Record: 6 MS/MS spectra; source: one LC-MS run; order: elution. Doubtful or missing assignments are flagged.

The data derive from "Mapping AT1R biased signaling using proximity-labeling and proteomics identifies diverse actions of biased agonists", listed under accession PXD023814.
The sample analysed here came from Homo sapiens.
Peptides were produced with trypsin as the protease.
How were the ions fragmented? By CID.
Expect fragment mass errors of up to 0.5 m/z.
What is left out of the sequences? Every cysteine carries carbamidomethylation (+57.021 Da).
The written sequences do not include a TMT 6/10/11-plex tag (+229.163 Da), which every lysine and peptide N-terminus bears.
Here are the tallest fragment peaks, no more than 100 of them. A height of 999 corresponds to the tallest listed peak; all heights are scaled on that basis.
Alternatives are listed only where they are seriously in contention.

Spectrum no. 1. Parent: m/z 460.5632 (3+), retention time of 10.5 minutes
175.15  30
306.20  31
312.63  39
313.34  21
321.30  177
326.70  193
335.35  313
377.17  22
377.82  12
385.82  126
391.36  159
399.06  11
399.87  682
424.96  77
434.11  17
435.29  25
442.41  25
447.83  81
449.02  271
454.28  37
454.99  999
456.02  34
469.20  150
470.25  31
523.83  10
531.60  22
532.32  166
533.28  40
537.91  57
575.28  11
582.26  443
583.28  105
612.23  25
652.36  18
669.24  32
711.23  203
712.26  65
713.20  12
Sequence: MGNHELYMR [confident]
Chemical formula: C56[13C]4H95N16[15N]O16S2
Monoisotopic mass: 1378.6689 Da
Neutral mass: 1378.668 Da
Ions assigned:
* 454.99 = prec-H2O+++
* 399.87 = b5++
* 582.26 = y4
* 335.35 = b4++
* 711.23 = y5
* 532.32 = b3
* 469.20 = y3
* 583.28 = y4 iso1
* 424.96 = y6++
* 712.26 = y5 iso1
* 537.91 = b7++
* 533.28 = b3 iso1
* 669.24 = b4
* 306.20 = y2
* 470.25 = y3 iso1
* 175.15 = y1

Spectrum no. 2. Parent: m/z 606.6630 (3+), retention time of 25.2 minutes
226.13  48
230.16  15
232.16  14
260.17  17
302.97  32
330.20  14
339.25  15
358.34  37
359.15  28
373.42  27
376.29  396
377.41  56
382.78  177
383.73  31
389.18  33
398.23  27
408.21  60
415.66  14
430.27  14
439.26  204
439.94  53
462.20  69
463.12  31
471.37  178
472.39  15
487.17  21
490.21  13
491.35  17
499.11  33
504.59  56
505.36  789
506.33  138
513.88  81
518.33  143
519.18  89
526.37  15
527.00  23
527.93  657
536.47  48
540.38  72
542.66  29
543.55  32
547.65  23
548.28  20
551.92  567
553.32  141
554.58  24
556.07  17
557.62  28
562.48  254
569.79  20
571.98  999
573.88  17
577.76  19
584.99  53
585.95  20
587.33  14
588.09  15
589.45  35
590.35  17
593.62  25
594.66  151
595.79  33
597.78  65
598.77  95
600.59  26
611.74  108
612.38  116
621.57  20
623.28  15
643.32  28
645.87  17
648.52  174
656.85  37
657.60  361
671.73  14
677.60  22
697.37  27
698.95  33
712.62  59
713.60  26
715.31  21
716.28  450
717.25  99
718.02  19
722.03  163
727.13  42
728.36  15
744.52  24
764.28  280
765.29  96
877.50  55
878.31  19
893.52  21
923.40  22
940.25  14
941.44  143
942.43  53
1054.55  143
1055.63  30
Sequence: QCPTPQICVEK [probable]
Chemical formula: C72[13C]8H134N18[15N]2O23S2
Monoisotopic mass: 1816.9581 Da
Taxon: Homo sapiens
Neutral mass: 1816.967 Da
Ions assigned:
* 505.36 = y2
* 527.93 = b7++
* 551.92 = y7++
* 716.28 = b4
* 376.29 = y1
* 657.60 = b9++
* 764.28 = y4
* 439.26 = y5++
* 471.37 = b6++
* 382.78 = y4++
* 648.52 = b9-H2O++
* 722.03 = b10++ or y10-H2O++
* 518.33 = b2
* 941.44 = b6
* 1054.55 = b7
* 506.33 = y2 iso1
* 717.25 = b4 iso1
* 765.29 = y4 iso1
* 598.77 = b8-H2O++
* 377.41 = y1 iso1
* 877.50 = y5
* 942.43 = b6 iso1
* 1055.63 = b7 iso1
* 878.31 = y5 iso1

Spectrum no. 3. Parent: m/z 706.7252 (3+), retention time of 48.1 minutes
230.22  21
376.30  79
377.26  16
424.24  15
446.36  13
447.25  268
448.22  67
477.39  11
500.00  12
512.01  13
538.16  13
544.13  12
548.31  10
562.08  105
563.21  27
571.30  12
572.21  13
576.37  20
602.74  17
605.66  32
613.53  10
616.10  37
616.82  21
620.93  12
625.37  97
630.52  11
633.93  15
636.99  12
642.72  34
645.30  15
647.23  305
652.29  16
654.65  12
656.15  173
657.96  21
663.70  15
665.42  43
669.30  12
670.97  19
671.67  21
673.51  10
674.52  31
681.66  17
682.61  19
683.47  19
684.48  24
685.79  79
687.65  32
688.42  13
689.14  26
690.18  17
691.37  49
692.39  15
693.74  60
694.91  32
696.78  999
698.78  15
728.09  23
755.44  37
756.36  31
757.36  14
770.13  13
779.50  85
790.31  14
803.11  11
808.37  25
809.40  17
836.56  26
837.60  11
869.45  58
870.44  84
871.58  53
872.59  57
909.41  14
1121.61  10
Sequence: NQVALN(deam)PQNTVFDAK [unlikely]; or NQVALNPQ(deam)NTVFDAK [unlikely]; or NQVALNPQN(deam)TVFDAK [unlikely]; or N(deam)QVALNPQNTVFDAK [unlikely]
Same sequence; the site is what is uncertain.
Taxon: Homo sapiens
Neutral mass: 2117.154 Da
Ions assigned (top candidate):
* 696.78 = b11-H2O++
* 647.23 = b10-H2O++
* 447.25 = y2
* 656.15 = b10++
* 870.44 = b6
* 376.30 = y1
* 448.22 = y2 iso1
* 871.58 = b6 iso1
* 691.37 = y4-H2O
* 755.44 = b5
* 836.56 = b13++
* 808.37 = y5
* 377.26 = y1 iso1
* 692.39 = y4-H2O iso1

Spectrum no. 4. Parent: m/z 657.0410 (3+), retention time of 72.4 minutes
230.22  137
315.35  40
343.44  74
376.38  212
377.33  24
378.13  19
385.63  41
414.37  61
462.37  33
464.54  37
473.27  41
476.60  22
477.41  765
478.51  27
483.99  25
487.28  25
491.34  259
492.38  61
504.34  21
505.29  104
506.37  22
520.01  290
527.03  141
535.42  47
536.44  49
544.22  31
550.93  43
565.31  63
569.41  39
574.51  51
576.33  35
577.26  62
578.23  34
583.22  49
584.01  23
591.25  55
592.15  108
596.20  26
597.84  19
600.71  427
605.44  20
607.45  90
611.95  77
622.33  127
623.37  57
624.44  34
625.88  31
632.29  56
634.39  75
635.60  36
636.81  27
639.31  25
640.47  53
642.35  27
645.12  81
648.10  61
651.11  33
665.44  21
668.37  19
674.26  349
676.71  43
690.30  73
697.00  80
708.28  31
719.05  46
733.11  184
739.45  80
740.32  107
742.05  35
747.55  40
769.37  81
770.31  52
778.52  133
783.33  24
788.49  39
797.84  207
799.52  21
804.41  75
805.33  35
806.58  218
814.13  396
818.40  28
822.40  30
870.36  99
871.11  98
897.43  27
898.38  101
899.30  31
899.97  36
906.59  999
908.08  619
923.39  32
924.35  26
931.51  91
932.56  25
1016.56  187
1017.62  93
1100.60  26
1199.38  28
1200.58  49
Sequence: LAYINPDLALEEK with a sodium ion in place of a proton (+21.982 Da) (unlocalised) [probable]
Taxon: Homo sapiens
Neutral mass: 1968.101 Da
Ions assigned:
* 477.41 = y6++
* 600.71 = b9++
* 814.13 = y12++
* 376.38 = y1
* 797.84 = b12++
* 1016.56 = b7
* 733.11 = b11++
* 778.52 = y11++
* 505.29 = y2
* 1017.62 = b7 iso1
* 769.37 = y4
* 697.00 = y10++
* 804.41 = b5
* 690.30 = b4
* 577.26 = b3
* 414.37 = b2
* 640.47 = y9++
* 770.31 = y4 iso1
* 1200.58 = b9
* 315.35 = a1
* 805.33 = b5 iso1
* 487.28 = y2-H2O
* 377.33 = y1 iso1
* 506.37 = y2 iso1

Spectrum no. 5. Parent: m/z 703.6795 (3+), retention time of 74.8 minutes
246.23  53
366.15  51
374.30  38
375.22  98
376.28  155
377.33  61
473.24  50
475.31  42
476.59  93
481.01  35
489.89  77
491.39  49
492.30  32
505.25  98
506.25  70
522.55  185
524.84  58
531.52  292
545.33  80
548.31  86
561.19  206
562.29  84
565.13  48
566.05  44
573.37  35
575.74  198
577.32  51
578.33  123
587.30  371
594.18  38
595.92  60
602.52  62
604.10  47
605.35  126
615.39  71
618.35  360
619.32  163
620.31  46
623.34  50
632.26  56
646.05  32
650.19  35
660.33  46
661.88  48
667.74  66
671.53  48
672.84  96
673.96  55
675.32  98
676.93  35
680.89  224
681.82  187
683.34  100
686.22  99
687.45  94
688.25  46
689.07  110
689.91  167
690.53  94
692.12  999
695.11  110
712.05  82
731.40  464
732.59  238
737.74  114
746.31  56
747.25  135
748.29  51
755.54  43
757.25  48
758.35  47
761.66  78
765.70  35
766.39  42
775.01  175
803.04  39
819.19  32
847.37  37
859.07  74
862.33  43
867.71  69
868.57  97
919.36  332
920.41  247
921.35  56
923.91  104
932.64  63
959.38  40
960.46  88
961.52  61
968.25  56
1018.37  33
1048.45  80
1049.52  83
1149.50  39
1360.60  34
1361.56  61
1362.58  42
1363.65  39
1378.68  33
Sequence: FQIIN(deam)NTEGDWWEAR [possible]; or FQIINN(deam)TEGDWWEAR [possible]
Same sequence; the site is what is uncertain.
Taxon: Homo sapiens
Neutral mass: 2108.017 Da
Ions assigned (top candidate):
* 731.40 = b4
* 587.30 = b8-H2O++
* 618.35 = b3
* 919.36 = y7
* 531.52 = b7++
* 920.41 = y7 iso1
* 732.59 = b4 iso1
* 680.89 = y11-H2O++
* 561.19 = y4
* 575.74 = y9++
* 775.01 = b11++
* 689.91 = y11++
* 619.32 = b3 iso1
* 747.25 = y5
* 737.74 = y12-NH3++ or y12-H2O++
* 375.22 = y3
* 505.25 = b2
* 672.84 = b10-H2O++
* 960.46 = b6
* 562.29 = y4 iso1
* 1048.45 = y8
* 961.52 = b6 iso1
* 524.84 = y8++
* 632.26 = y10++
* 746.31 = y12++
* 246.23 = y2
* 748.29 = y5 iso1
* 862.33 = y6
* 1149.50 = y9

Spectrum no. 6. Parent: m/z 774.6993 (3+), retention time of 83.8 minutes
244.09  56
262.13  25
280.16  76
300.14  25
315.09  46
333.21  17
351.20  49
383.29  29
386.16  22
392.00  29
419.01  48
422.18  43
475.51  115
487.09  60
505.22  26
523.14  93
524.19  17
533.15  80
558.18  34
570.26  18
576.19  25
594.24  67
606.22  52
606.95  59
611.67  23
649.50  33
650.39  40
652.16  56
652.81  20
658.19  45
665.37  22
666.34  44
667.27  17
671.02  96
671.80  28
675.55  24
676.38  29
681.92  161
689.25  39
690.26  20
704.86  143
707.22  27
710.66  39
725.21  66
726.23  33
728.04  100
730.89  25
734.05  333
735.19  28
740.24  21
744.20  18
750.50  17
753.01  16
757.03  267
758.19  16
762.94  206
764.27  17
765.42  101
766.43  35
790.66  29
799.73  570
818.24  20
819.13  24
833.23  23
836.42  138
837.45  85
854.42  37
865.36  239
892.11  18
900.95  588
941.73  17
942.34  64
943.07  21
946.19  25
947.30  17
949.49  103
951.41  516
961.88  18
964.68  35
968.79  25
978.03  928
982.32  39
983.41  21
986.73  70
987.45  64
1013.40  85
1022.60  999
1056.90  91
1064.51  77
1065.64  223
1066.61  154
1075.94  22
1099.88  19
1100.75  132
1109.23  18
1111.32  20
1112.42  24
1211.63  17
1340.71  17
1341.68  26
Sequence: LCYVALDFEQEMATAASSS [probable]
Chemical formula: C97[13C]4H157N22[15N]O35S2
Monoisotopic mass: 2321.0758 Da
Neutral mass: 2321.076 Da
Ions assigned:
* 799.73 = b11++
* 951.41 = b14++
* 865.36 = b12++
* 1065.64 = b17++
* 836.42 = b5
* 949.49 = b6
* 765.42 = b4
* 671.02 = b9++
* 523.14 = y6
* 1056.90 = b17-H2O++ or b17-NH3++
* 837.45 = b5 iso1
* 1013.40 = b16-H2O++ or b16-NH3++
* 1064.51 = b7
* 280.16 = y3
* 594.24 = y7
* 725.21 = y8
* 351.20 = y4
* 666.34 = b3
* 422.18 = y5
* 982.32 = y10
* 854.42 = y9
* 766.43 = b4 iso1
* 726.23 = y8 iso1
* 505.22 = y6-H2O
* 576.19 = y7-H2O
* 262.13 = y3-H2O
* 983.41 = y10 iso1
* 667.27 = b3 iso1
* 524.19 = y6 iso1
* 1340.71 = b9